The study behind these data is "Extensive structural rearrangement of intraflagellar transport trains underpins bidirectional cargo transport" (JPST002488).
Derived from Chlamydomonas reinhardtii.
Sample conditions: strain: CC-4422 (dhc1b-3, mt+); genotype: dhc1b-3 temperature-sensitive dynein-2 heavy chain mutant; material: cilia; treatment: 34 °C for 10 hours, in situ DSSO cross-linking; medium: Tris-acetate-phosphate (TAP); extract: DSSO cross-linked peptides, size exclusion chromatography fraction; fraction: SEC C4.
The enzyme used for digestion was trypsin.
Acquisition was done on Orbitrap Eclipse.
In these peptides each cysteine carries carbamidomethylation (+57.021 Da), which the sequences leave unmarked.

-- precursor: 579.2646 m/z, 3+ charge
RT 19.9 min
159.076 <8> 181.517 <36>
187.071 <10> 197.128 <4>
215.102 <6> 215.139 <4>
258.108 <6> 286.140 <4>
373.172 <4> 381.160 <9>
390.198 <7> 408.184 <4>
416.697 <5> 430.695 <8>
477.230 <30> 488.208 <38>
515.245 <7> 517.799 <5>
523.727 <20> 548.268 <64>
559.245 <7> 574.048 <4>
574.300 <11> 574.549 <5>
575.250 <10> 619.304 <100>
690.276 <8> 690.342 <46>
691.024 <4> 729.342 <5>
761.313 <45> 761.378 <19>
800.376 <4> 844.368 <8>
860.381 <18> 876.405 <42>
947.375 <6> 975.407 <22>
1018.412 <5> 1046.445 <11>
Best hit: MDKAEDAVDAAAASNEK (confidence 0.99)
PTMs: none
Theoretical neutral mass: 1734.7730 Da
Error: -0.6 ppm
Matched intensity: 83%
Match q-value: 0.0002
Precursor neutral mass: 1734.772 Da
Residues whose order the peaks leave open: M1-E5, N15-K17
Peak identities: [(390.198, "y3"), (477.230, "y4"), (548.268, "y5"), (619.304, "y6"), (690.342, "y7"), (761.378, "y8"), (876.405, "y9"), (575.250, "b5"), (690.276, "b6"), (761.313, "b7"), (381.160, "b7++"), (860.381, "b8"), (430.695, "b8++"), (975.407, "b9"), (488.208, "b9++"), (1046.445, "b10"), (523.727, "b10++"), (559.245, "b11++"), (373.172, "y3-NH3"), (515.245, "y11-NH3++"), (159.076, "int. AS"), (187.071, "int. DA"), (215.102, "int. VD"), (258.108, "int. DAA"), (286.140, "int. DAV")]